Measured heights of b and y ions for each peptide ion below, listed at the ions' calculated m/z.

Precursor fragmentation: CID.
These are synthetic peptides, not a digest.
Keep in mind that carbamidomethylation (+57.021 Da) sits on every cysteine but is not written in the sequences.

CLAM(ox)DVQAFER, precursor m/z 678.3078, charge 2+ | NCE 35
1195.578,2 "y10"
1181.497,14 "b10"
1082.494,100 "y9"
1052.454,13 "b9"
1011.456,47 "y8"
905.386,13 "b8"
864.421,48 "y7"
834.348,21 "b7"
749.394,24 "y6"
706.290,16 "b6"
650.326,69 "y5"
607.221,19 "b5"
598.292,2 "y10^2"
541.750,15 "y9^2"
522.267,54 "y4"
506.232,6 "y8^2"
492.194,14 "b4"
451.230,32 "y3"
375.201,2 "y6^2"
345.159,33 "b3"
304.162,17 "y2"
274.122,23 "b2"

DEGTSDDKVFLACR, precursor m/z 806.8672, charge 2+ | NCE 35
1438.615,4 "b13"
1368.658,4 "y12"
1311.636,2 "y11"
1278.585,6 "b12"
1210.589,19 "y10"
1207.548,13 "b11"
1123.556,15 "y9"
1094.464,11 "b10"
1008.530,36 "y8"
947.395,25 "b9"
893.503,39 "y7"
848.327,7 "b8"
765.408,52 "y6"
749.354,100 "y13^2"
720.232,10 "b7"
684.832,71 "y12^2"
666.339,96 "y5"
656.322,10 "y11^2"
605.798,13 "y10^2"
605.205,8 "b6"
604.278,3 "b11^2"
562.282,7 "y9^2"
519.271,30 "y4"
504.768,5 "y8^2"
490.178,4 "b5"
474.201,2 "b9^2"
447.255,4 "y7^2"
424.667,1 "b8^2"
406.187,24 "y3"
403.146,5 "b4"
335.150,9 "y2"
302.098,4 "b3"
245.077,2 "b2"

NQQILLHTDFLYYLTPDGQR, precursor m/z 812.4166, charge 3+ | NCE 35
1649.832,1 "b13"
1487.717,6 "y12"
1486.769,4 "b12"
1372.690,1 "y11"
1323.706,7 "b11"
1225.621,1 "y10"
1210.621,3 "b10"
1161.100,1 "y19^2"
1131.066,1 "b19^2"
1112.537,7 "y9"
1067.036,1 "b18^2"
1063.553,2 "b9"
1033.041,1 "y17^2"
949.474,20 "y8"
948.526,1 "b8"
919.957,1 "y15^2"
863.415,1 "y14^2"
847.478,1 "b7"
825.420,41 "b13^2"
794.886,4 "y13^2"
786.410,29 "y7"
744.362,47 "y12^2"
743.888,47 "b12^2"
710.420,2 "b6"
686.848,1 "y11^2"
673.326,75 "y6"
662.356,16 "b11^2"
613.314,2 "y10^2"
605.814,4 "b10^2"
597.336,4 "b5"
572.279,100 "y5"
556.772,3 "y9^2"
532.280,1 "b9^2"
484.251,1 "b4"
475.241,4 "y8^2"
475.226,4 "y4"
424.243,1 "b7^2"
371.167,1 "b3"
360.199,10 "y3"
337.167,1 "y6^2"
303.178,1 "y2"
286.643,1 "y5^2"
243.109,1 "b2"